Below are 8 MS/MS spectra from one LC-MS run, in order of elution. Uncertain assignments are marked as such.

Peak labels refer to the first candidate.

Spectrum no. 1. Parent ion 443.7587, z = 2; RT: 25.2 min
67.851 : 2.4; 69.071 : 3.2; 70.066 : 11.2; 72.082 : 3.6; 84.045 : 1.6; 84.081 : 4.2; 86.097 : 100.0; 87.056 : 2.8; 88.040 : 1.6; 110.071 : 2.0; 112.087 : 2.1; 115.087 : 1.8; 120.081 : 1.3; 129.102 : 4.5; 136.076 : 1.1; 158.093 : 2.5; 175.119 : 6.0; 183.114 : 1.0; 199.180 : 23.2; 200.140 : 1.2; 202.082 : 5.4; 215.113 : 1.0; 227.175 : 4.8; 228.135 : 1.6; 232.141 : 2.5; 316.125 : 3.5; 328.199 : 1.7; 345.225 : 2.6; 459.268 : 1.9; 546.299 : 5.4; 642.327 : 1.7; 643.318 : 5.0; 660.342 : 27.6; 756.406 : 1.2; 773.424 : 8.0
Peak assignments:
mz,ion
175.12,y1
232.14,y2
345.23,y3
459.27,y4
546.30,y5
660.34,y6
773.42,y7
227.18,b2
158.09,y1-NH3
215.11,y2-NH3
328.20,y3-NH3
642.33,y6-H2O
643.32,y6-NH3
756.41,y7-NH3
199.18,a2
200.14,int. LN-CO
202.08,int. NS
228.14,int. LN
316.13,int. NSN
86.10,immonium L/I
87.06,immonium N
112.09,immonium R-NH3
Call: ILNSNLGR
Certainty: 0.99
PTMs: none; Formula: C37H67N13O12

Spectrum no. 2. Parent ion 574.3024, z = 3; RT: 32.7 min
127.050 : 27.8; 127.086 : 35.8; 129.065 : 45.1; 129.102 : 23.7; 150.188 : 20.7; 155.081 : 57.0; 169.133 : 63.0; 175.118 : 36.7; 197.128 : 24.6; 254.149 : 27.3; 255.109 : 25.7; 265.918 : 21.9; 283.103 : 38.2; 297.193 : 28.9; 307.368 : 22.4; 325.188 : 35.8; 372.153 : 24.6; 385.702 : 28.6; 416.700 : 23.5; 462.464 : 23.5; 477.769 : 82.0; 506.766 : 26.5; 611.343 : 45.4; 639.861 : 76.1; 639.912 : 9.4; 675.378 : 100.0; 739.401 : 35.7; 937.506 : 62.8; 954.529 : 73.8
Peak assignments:
mz,ion
175.12,y1
954.53,y8
477.77,y8++
611.34,y11++
639.86,y12++
675.38,y13++
739.40,y15++
372.15,b5
937.51,y8-NH3
283.10,b4-H2O
127.09,int. GP-CO
129.07,int. AG
155.08,int. GP
169.13,int. PV-CO
197.13,int. PV
254.15,int. GPV
325.19,int. AGPV
Call: GDAGAAGPVAPLC(+57.02)PGRVR
Certainty: 0.90
PTMs: carbamidomethylation on C13; Formula: C72H121N25O22S

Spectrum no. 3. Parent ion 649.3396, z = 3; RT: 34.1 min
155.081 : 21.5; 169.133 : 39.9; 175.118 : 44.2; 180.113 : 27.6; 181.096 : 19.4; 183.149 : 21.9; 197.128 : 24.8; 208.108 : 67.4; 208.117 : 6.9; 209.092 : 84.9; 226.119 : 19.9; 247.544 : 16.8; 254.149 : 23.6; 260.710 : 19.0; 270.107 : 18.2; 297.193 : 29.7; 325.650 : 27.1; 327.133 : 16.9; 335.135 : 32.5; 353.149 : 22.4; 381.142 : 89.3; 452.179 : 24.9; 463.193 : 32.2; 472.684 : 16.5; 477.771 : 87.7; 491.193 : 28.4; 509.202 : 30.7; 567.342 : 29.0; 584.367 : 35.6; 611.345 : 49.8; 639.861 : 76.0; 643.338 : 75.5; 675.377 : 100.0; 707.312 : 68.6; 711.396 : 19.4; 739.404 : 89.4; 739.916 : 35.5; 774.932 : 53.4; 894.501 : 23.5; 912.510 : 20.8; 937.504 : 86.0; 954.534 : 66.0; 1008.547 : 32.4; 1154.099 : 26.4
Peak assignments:
mz,ion
175.12,y1
584.37,y5
954.53,y8
477.77,y8++
611.35,y11++
639.86,y12++
675.38,y13++
739.40,y15++
774.93,y16++
226.12,b2
567.34,y5-NH3
937.50,y8-NH3
1008.55,y9-NH3
208.11,b2-H2O
209.09,b2-NH3
381.14,b4-NH3
452.18,b5-NH3
509.20,b6-NH3
707.31,b9-H2O
643.34,prec-H2O+++
155.08,int. PG
169.13,int. PV-CO
197.13,int. PV
254.15,int. GPV
270.11,int. PGD
Call: QPGDAGAAGPVAPLC(+57.02)PGRVR
Certainty: 0.90
PTMs: carbamidomethylation on C15; Formula: C82H136N28O25S

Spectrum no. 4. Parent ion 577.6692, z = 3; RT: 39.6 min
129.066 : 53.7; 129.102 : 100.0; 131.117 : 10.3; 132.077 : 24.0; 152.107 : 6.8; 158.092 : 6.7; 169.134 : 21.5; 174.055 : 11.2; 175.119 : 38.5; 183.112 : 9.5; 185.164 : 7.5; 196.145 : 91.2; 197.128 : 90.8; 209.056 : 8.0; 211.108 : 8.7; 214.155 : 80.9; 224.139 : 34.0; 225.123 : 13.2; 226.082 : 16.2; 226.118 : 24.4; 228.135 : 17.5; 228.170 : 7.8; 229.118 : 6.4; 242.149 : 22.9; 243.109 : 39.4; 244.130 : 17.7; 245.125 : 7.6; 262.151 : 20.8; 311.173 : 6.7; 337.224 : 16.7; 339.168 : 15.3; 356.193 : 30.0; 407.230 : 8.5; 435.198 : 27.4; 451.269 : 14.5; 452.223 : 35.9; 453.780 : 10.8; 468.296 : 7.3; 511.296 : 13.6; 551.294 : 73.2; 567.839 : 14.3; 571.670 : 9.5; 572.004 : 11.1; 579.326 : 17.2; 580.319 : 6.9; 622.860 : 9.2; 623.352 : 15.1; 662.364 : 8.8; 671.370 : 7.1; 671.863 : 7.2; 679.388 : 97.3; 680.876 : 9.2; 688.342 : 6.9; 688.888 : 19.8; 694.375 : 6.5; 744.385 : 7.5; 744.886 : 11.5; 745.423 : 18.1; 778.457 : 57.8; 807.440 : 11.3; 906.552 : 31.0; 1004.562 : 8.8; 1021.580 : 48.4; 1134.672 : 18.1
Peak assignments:
mz,ion
175.12,y1
262.15,y2
452.22,y3
551.29,y4
679.39,y5
778.46,y6
906.55,y7
453.78,y7++
1021.58,y8
511.30,y8++
1134.67,y9
567.84,y9++
688.89,y11++
745.42,y12++
242.15,b2
158.09,y1-NH3
245.13,y2-NH3
435.20,y3-NH3
662.36,y5-NH3
1004.56,y8-NH3
622.86,y10-H2O++
623.35,y10-NH3++
224.14,b2-H2O
225.12,b2-NH3
337.22,b3-H2O
451.27,b4-H2O
579.33,b5-H2O
807.44,b7-H2O
214.16,a2
571.67,prec-H2O+++
228.14,int. LN
228.17,int. KV
229.12,int. ID
243.11,int. NQ
244.13,int. DK
356.19,int. LNQ
572.00,prec-H2O+++ 13C
Call: QILNQIDKVKVW(+3.99)SR
Certainty: 0.90
PTMs: oxidation to kynurenine on W12; Formula: C77H131N23O22

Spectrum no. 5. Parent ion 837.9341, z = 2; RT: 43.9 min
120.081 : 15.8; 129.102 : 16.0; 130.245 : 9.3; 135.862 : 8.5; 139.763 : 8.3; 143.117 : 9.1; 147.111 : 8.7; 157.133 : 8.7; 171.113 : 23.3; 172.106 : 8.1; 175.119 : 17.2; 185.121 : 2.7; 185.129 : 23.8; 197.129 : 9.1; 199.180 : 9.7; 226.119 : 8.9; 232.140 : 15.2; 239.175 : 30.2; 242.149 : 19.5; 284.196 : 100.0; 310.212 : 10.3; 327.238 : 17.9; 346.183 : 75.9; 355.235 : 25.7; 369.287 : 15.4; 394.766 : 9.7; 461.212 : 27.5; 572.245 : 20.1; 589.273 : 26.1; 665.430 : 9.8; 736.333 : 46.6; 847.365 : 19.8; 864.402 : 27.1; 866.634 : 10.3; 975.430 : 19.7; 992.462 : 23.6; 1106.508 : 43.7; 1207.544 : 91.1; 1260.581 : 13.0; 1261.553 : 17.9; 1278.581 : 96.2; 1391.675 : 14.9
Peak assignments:
mz,ion
175.12,y1
232.14,y2
346.18,y3
461.21,y4
589.27,y5
736.33,y6
864.40,y7
992.46,y8
1106.51,y9
1207.54,y10
1278.58,y11
1391.68,y12
171.11,b2
284.20,b3
572.25,y5-NH3
847.37,y7-NH3
975.43,y8-NH3
1260.58,y11-H2O
1261.55,y11-NH3
143.12,a2
157.13,int. LA-CO
185.13,int. LA
355.24,int. GLLA
120.08,immonium F
Call: LGLLATNQQFQDNGR
Certainty: 0.99
PTMs: none; Formula: C71H115N23O24

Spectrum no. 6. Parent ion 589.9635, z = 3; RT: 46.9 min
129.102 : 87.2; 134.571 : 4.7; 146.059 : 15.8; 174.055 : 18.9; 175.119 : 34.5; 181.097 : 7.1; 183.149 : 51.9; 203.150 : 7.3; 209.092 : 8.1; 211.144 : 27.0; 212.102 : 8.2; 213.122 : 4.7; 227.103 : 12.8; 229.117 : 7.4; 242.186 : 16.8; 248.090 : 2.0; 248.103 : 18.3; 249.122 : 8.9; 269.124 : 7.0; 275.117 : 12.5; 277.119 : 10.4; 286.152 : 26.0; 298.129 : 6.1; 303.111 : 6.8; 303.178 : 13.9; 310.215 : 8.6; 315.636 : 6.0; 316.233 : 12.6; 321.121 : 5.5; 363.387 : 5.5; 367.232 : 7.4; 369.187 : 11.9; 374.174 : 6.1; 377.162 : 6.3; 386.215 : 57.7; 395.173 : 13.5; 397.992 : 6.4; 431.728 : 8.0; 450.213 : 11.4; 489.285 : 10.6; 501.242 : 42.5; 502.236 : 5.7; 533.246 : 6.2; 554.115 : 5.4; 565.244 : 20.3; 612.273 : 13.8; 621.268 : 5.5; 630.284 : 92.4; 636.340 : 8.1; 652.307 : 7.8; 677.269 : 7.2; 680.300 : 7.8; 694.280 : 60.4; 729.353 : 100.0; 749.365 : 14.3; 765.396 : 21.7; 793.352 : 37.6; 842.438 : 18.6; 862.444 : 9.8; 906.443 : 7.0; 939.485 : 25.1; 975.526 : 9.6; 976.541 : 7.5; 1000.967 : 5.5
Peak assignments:
mz,ion
175.12,y1
303.18,y2
450.21,y3
565.24,y4
694.28,y5
793.35,y6
906.44,y7
242.19,b2
489.29,b4
636.34,b5
765.40,b6
862.44,b7
431.73,b7++
975.53,b8
286.15,y2-NH3
386.22,y3-CH4SO
501.24,y4-CH4SO
630.28,y5-CH4SO
677.27,y5-NH3
729.35,y6-CH4SO
842.44,y7-CH4SO
939.49,y8-CH4SO
310.22,int. PLV
374.17,int. FEP
395.17,int. GW(+3.99)F
Call: IKGW(+3.99)FEPLVEDM(+15.99)QR
Certainty: 0.75
Other possibilities: LKGW(+3.99)FEPLVEDM(+15.99)QR (prob. 0.15)
Mass alone cannot separate the I and L versions.

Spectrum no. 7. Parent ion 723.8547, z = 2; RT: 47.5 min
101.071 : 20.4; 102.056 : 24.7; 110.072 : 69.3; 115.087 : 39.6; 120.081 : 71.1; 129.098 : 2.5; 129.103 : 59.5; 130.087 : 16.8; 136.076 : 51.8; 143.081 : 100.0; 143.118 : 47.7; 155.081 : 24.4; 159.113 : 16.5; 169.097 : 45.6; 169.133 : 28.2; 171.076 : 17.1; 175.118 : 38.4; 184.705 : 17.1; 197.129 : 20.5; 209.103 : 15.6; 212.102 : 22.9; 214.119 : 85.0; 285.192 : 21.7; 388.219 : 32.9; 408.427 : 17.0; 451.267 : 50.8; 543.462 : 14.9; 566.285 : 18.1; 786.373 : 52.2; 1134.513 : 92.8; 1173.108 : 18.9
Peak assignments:
mz,ion
175.12,y1
451.27,y3
566.29,y4
786.37,y6
1134.51,y9
143.08,b2
214.12,b3
115.09,a2
120.08,immonium F
136.08,immonium Y
Call: AAAVSNFGYDLYR
Certainty: 0.99
PTMs: none; Formula: C66H95N17O20

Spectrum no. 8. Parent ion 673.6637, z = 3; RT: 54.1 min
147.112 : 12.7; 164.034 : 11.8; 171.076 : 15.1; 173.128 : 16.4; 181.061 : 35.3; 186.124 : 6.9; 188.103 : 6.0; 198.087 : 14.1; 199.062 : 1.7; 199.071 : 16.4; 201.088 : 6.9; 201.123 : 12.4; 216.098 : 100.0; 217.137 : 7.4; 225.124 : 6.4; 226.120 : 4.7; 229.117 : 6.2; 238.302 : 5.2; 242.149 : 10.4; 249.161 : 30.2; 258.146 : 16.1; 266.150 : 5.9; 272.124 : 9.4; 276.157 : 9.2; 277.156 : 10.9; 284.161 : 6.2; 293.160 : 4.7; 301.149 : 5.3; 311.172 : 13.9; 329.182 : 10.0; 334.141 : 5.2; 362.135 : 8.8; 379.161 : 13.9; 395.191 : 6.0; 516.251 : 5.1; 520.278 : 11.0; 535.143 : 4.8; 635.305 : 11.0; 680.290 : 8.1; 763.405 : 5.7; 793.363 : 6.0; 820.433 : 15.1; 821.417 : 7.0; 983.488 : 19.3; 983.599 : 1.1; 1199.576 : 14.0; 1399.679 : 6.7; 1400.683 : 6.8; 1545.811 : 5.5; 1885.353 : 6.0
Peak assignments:
mz,ion
147.11,y1
276.16,y2
520.28,y4
635.31,y5
763.41,y6
983.49,y8
1399.68,y12
216.10,b2
379.16,b3
820.43,b7
1199.58,b10
258.15,y2-H2O
198.09,b2-H2O
199.07,b2-NH3
362.14,b3-NH3
188.10,a2
173.13,int. SL-CO
186.12,int. GK
201.12,int. SL
229.12,int. DL
242.15,int. LQ
249.16,int. YL-CO
277.16,int. YL
301.15,int. GKD
311.17,int. LQS-H2O
329.18,int. LQS
1400.68,y12 13C
Call: SQYLQSLTDYGKDLMEK
Certainty: 0.99
PTMs: none; Formula: C88H139N21O31S

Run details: This one is from Rattus rattus. Bone decalcified in 10% formic acid; the insoluble pellet was extracted with guanidine hydrochloride, buffer-exchanged, reduced, alkylated, trypsin-digested and C18-desalted; nanoLC-MS/MS on a Q Exactive Plus with a top-10 DDA method. For digestion, trypsin was used.